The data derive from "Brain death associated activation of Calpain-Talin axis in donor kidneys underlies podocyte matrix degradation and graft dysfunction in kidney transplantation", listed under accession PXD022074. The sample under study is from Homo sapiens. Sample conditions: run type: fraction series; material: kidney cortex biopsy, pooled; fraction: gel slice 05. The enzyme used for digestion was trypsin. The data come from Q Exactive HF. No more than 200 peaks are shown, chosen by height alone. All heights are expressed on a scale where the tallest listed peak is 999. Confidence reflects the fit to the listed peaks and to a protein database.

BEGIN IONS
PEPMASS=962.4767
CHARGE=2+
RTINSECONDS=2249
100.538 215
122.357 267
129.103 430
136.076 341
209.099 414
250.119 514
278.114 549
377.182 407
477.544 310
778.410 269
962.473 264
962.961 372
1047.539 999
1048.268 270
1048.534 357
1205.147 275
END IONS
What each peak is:
m/z 1047.539: y_9
m/z 278.114: b_2
m/z 377.182: b_3
m/z 129.103: y_1-H2O
m/z 250.119: a_2
m/z 962.473: prec(2+)
m/z 136.076: imm. Y
m/z 1048.534: y_9 M+1
Peptide candidates:
- NYVDGAEKPGVNEQLYK (0.60)
- another sequence or form (0.40)